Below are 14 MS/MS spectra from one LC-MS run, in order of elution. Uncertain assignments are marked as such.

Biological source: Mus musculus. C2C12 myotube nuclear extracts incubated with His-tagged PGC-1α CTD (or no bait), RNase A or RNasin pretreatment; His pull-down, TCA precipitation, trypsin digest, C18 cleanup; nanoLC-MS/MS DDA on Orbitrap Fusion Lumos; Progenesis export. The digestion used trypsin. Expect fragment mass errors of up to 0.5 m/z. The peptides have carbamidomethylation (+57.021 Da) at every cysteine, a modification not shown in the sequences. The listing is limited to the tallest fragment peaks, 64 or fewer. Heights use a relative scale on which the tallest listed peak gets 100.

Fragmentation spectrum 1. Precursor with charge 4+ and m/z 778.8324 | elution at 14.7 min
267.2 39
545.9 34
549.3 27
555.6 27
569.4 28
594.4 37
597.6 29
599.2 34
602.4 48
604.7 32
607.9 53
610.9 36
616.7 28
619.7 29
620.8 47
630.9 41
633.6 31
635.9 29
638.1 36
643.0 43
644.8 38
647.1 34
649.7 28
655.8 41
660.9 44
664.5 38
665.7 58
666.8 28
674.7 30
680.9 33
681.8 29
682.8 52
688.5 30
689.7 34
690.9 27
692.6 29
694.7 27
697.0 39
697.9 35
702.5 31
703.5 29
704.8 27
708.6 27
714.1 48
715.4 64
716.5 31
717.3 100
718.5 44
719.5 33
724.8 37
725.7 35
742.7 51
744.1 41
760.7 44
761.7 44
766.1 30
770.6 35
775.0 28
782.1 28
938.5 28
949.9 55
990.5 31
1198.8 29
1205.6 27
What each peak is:
m/z 717.3: y(6)
m/z 990.5: y(9)
m/z 1205.6: y(11)
m/z 267.2: b(2)
m/z 607.9: b(15)+++
m/z 708.6: b(18)+++
m/z 1198.8: b(21)++
m/z 718.5: y(6) iso1
Rank 1: EHNDSKDQSDRQDHQSSQSGEPESQEK
Estimated confidence: probable, 90%
Runners-up: none

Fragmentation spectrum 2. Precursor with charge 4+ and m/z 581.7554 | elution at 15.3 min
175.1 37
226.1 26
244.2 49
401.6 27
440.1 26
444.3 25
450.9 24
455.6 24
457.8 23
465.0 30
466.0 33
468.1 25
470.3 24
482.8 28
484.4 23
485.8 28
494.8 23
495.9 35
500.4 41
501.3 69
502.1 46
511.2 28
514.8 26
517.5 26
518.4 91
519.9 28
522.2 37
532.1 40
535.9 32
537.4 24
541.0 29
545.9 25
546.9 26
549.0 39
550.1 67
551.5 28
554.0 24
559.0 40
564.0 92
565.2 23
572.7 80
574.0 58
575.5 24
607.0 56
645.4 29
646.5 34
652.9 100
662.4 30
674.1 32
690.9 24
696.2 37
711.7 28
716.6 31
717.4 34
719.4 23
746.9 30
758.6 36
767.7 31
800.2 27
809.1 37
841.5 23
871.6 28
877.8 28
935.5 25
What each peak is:
m/z 244.2: y(2)
m/z 444.3: y(8)++
m/z 559.0: y(10)++
m/z 652.9: y(12)++
m/z 767.7: y(14)++
m/z 175.1: b(2)
m/z 662.4: b(12)++
m/z 719.4: b(13)++
m/z 532.1: b(14)+++
m/z 646.5: b(17)+++
m/z 226.1: y(2)-H2O
Rank 1: SSMNSHM[+15.9949]TQSTDNRQQSGSPK
Estimated confidence: favoured, 75%
Runners-up: SSM[+15.9949]NSHMTQSTDNRQQSGSPK (outside chance, 25%)
Localization is not certain.

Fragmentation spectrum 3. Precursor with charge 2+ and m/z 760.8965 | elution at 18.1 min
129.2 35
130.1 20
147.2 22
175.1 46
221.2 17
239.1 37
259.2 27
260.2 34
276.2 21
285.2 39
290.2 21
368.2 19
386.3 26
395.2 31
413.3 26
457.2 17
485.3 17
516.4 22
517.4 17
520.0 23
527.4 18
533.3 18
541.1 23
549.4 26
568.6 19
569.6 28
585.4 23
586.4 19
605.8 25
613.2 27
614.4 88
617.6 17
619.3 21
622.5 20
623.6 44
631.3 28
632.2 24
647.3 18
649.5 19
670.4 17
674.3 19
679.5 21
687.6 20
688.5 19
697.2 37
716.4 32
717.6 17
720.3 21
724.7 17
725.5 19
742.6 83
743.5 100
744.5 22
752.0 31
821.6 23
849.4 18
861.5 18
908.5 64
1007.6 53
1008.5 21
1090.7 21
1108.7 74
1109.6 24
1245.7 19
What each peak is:
m/z 147.2: y(1)
m/z 260.2: y(2)
m/z 549.4: y(4)
m/z 908.5: y(8)
m/z 1007.6: y(9)
m/z 1108.7: y(10)
m/z 1245.7: y(11)
m/z 623.6: y(11)++
m/z 697.2: y(12)++
m/z 276.2: b(2)
m/z 413.3: b(3)
m/z 129.2: y(1)-H2O
m/z 259.2: b(2)-NH3
m/z 395.2: b(3)-H2O
m/z 585.4: a(5)
m/z 752.0: precursor-H2O++
m/z 1008.5: y(9) iso1
m/z 1109.6: y(10) iso1
Rank 1: KFHTVSGSKCEIK
Estimated confidence: secure, 99%
Runners-up: none

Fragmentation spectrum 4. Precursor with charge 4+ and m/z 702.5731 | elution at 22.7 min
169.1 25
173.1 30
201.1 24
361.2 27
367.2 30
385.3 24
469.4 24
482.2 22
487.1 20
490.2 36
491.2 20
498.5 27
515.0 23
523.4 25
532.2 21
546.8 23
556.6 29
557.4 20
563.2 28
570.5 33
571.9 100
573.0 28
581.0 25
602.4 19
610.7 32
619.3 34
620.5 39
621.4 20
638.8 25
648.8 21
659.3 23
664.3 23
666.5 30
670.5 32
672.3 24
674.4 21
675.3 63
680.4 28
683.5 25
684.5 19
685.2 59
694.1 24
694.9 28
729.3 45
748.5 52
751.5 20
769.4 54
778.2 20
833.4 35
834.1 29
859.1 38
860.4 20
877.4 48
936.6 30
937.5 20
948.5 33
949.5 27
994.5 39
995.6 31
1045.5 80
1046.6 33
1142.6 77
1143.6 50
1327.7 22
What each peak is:
m/z 361.2: y(3)
m/z 490.2: y(4)
m/z 619.3: y(5)
m/z 748.5: y(6)
m/z 877.4: y(7)
m/z 948.5: y(8)
m/z 1045.5: y(9)
m/z 523.4: y(9)++
m/z 1142.6: y(10)
m/z 571.9: y(10)++
m/z 1327.7: y(12)
m/z 515.0: y(14)+++
m/z 859.1: y(16)++
m/z 201.1: b(2)
m/z 385.3: b(8)++
m/z 469.4: b(10)++
m/z 994.5: b(11)
m/z 833.4: b(18)++
m/z 860.4: y(7)-NH3
m/z 751.5: b(8)-H2O
m/z 173.1: a(2)
m/z 664.3: y(12)++ or b(7)-H2O
m/z 769.4: b(8) or b(17)++
m/z 995.6: b(11) iso1
m/z 1046.6: y(9) iso1
m/z 1143.6: y(10) iso1
Rank 1: AEGSLHSSPAGPSSSKGQPPAEEEEGER
Estimated confidence: secure, 99%
Runners-up: none

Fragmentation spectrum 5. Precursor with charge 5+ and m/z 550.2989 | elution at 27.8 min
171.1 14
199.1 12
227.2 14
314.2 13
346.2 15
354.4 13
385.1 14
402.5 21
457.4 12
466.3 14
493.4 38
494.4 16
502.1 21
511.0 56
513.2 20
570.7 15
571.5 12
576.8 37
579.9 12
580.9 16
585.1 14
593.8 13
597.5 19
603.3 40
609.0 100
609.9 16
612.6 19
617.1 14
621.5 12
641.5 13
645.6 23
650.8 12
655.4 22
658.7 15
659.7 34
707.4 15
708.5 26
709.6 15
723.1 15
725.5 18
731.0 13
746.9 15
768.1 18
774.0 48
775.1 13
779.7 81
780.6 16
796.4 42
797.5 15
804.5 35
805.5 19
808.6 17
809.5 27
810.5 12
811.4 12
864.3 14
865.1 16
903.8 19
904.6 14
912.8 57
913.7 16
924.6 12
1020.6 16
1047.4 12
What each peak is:
m/z 346.2: y(3)
m/z 493.4: y(4)
m/z 621.5: y(5)
m/z 708.5: y(6)
m/z 809.5: y(7)
m/z 1020.6: y(9)
m/z 511.0: y(9)++
m/z 864.3: y(15)++
m/z 912.8: y(16)++
m/z 609.0: y(16)+++
m/z 779.7: y(21)+++
m/z 725.5: b(7)
m/z 796.4: b(8)
m/z 924.6: b(9)
m/z 579.9: b(11)++
m/z 707.4: b(7)-H2O
m/z 576.8: b(16)+++ or y(15)+++
m/z 494.4: y(4) iso1
m/z 709.6: y(6) iso1
m/z 797.5: b(8) iso1
m/z 810.5: y(7) iso1
Rank 1: LGIKPESAQPHRPTTNPNTSKFAQK
Estimated confidence: secure, 99%
Runners-up: none

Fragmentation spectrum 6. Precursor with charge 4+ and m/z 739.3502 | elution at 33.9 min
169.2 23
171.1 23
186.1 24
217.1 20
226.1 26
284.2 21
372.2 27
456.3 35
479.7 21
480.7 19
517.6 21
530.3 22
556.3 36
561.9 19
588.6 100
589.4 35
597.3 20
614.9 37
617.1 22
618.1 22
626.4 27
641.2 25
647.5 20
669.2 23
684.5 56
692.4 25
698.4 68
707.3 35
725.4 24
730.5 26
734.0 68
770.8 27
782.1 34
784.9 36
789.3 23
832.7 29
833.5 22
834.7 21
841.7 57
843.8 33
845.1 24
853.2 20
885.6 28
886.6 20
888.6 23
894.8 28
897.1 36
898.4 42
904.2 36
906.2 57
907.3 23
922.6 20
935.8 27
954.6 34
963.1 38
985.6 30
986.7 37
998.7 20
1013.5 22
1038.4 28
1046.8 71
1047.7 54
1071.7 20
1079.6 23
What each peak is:
m/z 456.3: y(4)
m/z 898.4: y(8)
m/z 985.6: y(9)
m/z 597.3: y(11)++
m/z 684.5: y(13)++
m/z 734.0: y(14)++
m/z 841.7: y(16)++
m/z 906.2: y(17)++
m/z 1046.8: y(20)++
m/z 698.4: y(20)+++
m/z 647.5: b(6)
m/z 171.1: b(2)-H2O
m/z 530.3: b(5)-H2O
m/z 1013.5: b(10)-H2O
Rank 1: TSEETVTDPALENTVSSAHSAQKDSGHR
Estimated confidence: probable, 90%
Runners-up: none

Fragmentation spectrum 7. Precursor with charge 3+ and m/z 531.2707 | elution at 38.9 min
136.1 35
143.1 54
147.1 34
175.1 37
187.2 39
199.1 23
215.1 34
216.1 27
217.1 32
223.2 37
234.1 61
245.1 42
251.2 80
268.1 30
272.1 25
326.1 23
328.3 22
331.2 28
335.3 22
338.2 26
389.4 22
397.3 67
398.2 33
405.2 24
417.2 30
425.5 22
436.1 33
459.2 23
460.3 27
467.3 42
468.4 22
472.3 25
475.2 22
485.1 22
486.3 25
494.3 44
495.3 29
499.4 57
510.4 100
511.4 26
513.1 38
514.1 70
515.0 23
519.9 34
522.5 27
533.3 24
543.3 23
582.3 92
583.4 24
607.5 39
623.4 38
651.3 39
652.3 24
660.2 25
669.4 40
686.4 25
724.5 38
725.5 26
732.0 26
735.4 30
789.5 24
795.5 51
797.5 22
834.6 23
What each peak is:
m/z 147.1: y(1)
m/z 234.1: y(2)
m/z 397.3: y(3)
m/z 199.1: y(3)++
m/z 510.4: y(4)
m/z 623.4: y(5)
m/z 724.5: y(6)
m/z 795.5: y(7)
m/z 251.2: b(2)
m/z 338.2: b(3)
m/z 467.3: b(4)
m/z 582.3: b(5)
m/z 669.4: b(6)
m/z 335.3: b(6)++
m/z 797.5: b(7)
m/z 485.1: b(9)++
m/z 651.3: b(6)-H2O
m/z 223.2: a(2)
m/z 136.1: Imm-Y
m/z 511.4: y(4) iso1
m/z 583.4: b(5) iso1
Rank 1: HLSEDSQATLLYSK
Estimated confidence: secure, 99%
Runners-up: none

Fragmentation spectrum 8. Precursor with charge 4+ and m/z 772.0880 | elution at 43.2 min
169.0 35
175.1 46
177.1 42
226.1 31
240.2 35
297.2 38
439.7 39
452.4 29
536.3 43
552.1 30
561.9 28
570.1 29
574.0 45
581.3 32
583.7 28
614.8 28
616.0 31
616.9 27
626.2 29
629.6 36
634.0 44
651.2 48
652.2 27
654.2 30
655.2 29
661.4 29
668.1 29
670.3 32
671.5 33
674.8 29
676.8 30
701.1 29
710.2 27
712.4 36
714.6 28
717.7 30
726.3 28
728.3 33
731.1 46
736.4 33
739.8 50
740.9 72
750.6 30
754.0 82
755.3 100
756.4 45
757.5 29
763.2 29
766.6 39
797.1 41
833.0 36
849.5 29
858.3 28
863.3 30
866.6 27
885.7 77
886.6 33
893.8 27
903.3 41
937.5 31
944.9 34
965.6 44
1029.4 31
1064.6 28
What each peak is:
m/z 175.1: y(1)
m/z 651.2: y(5)
m/z 903.3: y(7)
m/z 452.4: y(7)++
m/z 797.1: y(13)++
m/z 740.9: y(18)+++
m/z 712.4: b(7)
m/z 866.6: b(9)
m/z 849.5: b(9)-NH3
m/z 1029.4: b(10) or y(17)++
Rank 1: GLKEGINPGYDDYADSDEDQHDAYLER
Estimated confidence: probable, 90%
Runners-up: none

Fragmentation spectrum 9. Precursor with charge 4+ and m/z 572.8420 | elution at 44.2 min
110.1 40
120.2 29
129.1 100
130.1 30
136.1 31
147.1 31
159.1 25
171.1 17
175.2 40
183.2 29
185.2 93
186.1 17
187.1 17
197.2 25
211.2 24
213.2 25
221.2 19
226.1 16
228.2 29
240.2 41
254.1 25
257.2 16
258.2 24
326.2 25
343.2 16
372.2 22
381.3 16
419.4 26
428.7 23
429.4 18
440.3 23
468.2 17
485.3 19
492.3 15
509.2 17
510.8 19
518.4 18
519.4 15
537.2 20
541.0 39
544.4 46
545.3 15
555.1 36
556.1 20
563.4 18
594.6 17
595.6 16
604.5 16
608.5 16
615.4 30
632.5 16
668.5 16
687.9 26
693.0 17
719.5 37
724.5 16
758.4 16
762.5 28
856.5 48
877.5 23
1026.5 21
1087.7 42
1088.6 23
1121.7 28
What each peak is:
m/z 147.1: y(1)
m/z 419.4: y(4)
m/z 518.4: y(5)
m/z 719.5: y(7)
m/z 856.5: y(8)
m/z 1026.5: y(10)
m/z 563.4: y(11)++
m/z 668.5: y(13)++
m/z 213.2: b(2)
m/z 129.1: y(1)-H2O
m/z 257.2: y(2)-H2O
m/z 258.2: y(2)-NH3
m/z 185.2: a(2)
m/z 110.1: Imm-H
Rank 1: VLGSINIKKPLVAVHSNVSGQK
Estimated confidence: probable, 90%
Runners-up: none

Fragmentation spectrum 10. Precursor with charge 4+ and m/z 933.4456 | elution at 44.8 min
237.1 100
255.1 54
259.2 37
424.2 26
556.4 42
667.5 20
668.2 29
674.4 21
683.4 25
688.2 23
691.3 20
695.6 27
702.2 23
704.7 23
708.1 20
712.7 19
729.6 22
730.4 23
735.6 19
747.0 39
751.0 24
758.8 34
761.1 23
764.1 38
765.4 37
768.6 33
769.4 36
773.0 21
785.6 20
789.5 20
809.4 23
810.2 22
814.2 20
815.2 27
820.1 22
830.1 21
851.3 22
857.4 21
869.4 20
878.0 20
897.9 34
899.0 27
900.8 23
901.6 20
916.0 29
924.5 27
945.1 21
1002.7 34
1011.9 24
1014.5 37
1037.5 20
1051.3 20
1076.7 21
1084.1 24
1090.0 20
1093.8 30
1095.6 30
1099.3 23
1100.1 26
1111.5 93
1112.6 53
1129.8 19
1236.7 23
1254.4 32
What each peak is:
m/z 424.2: y(3)
m/z 667.5: y(6)
m/z 768.6: y(7)
m/z 1014.5: y(9)
m/z 1111.5: y(10)
m/z 556.4: y(10)++
m/z 764.1: y(15)++
m/z 695.6: y(21)+++
m/z 747.0: y(23)+++
m/z 1254.4: b(29)++
m/z 945.1: b(32)+++
m/z 1112.6: y(10) iso1
Rank 1: GGYGGSSQAPNKSTGSGPGKGVSVSSGTGLPDMTGSVYNK
Estimated confidence: probable, 90%
Runners-up: none

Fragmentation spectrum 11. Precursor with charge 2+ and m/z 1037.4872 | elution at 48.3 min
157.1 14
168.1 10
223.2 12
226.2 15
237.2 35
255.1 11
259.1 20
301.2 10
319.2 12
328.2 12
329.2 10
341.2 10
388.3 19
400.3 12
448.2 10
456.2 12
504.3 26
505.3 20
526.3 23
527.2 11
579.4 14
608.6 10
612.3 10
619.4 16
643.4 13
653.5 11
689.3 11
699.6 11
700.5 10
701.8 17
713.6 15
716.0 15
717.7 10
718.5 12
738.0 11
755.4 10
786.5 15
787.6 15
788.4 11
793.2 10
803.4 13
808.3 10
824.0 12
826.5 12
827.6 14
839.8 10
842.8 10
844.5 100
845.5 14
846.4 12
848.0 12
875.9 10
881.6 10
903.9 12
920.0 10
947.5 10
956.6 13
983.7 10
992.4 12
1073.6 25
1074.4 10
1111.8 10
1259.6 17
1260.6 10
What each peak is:
m/z 319.2: y(3)
m/z 504.3: y(5)
m/z 619.4: y(6)
m/z 844.5: y(8)
m/z 1073.6: y(11)
m/z 1259.6: y(12)
m/z 824.0: y(15)++
m/z 157.1: b(2)
m/z 329.2: b(4)
m/z 826.5: y(8)-H2O
m/z 301.2: a(4)
m/z 400.3: a(5)
m/z 845.5: y(8) iso1
m/z 1074.4: y(11) iso1
m/z 1260.6: y(12) iso1
Rank 1: GVDGVCLNWGGDPQDGKATK
Estimated confidence: probable, 90%
Runners-up: none

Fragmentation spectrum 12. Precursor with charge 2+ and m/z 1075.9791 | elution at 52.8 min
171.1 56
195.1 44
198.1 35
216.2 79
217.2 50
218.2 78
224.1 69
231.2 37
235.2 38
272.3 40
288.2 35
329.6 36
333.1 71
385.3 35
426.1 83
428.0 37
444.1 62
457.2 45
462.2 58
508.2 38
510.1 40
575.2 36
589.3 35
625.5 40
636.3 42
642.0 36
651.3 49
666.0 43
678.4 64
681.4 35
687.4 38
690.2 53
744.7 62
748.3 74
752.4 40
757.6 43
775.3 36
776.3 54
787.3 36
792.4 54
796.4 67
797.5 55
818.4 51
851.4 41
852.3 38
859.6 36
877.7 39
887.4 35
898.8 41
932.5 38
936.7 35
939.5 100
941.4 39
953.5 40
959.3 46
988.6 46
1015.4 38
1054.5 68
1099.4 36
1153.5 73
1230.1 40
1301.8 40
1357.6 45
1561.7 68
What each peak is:
m/z 218.2: y(2)
m/z 333.1: y(3)
m/z 678.4: y(6)
m/z 792.4: y(7)
m/z 939.5: y(8)
m/z 1054.5: y(9)
m/z 1153.5: y(10)
m/z 1357.6: y(12)
m/z 1561.7: y(14)
m/z 932.5: y(17)++
m/z 231.2: b(2)
m/z 288.2: b(3)
m/z 851.4: b(9)
m/z 462.2: y(4) or b(5)
Rank 1: ETGSSKGFGFVDFNSEEDAK
Estimated confidence: secure, 99%
Runners-up: none

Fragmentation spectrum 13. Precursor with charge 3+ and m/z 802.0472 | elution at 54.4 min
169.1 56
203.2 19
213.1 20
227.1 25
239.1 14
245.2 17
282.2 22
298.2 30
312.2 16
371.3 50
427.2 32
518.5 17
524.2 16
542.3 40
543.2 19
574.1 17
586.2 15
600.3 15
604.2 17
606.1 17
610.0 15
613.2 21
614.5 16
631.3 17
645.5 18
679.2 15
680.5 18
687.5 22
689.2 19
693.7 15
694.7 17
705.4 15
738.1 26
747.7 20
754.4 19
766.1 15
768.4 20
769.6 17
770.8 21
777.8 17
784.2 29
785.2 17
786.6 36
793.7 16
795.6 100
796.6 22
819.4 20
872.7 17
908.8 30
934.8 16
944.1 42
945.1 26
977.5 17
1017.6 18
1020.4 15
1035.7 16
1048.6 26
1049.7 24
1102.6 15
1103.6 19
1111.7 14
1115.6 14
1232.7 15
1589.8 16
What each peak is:
m/z 203.2: y(2)
m/z 371.3: y(4)
m/z 518.5: y(5)
m/z 754.4: y(22)+++
m/z 645.5: b(6)
m/z 819.4: b(8)
m/z 977.5: b(10)
m/z 1048.6: b(11)
m/z 680.5: b(14)++
m/z 738.1: b(15)++
m/z 1589.8: b(16)
m/z 795.6: b(16)++
m/z 908.8: b(18)++
m/z 606.1: b(18)+++
m/z 944.1: b(19)++
m/z 1017.6: b(20)++
m/z 786.6: b(16)-H2O++
Rank 1: GSRTDKSSASAPDVDDPEAFPALA
Estimated confidence: probable, 90%
Runners-up: none

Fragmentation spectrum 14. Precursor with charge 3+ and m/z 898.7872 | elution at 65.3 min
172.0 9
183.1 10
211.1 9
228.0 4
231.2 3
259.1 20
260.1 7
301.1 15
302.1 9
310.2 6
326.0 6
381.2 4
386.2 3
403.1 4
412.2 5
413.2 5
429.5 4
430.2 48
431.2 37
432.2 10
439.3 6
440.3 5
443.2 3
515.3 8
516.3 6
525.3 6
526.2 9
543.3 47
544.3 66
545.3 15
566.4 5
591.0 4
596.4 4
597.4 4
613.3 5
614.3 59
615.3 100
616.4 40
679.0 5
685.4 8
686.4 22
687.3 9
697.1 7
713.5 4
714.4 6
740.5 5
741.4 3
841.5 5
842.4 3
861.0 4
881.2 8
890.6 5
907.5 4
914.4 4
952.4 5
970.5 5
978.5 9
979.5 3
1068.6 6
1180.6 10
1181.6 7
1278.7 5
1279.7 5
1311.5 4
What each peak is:
m/z 381.2: y(3)
m/z 566.4: y(5)
m/z 713.5: y(6)
m/z 841.5: y(7)
m/z 1068.6: y(9)
m/z 1278.7: y(11)
m/z 386.2: b(4)
m/z 907.5: b(9)
m/z 978.5: b(10)
m/z 952.4: y(8)-NH3
m/z 183.1: b(2)-NH3
m/z 172.0: a(2)
m/z 979.5: b(10) iso1
m/z 1279.7: y(11) iso1
Rank 1: AKGEDTM[+15.9949]SAAPLLDPIVQQFGQFSK
Estimated confidence: probable, 90%
Runners-up: none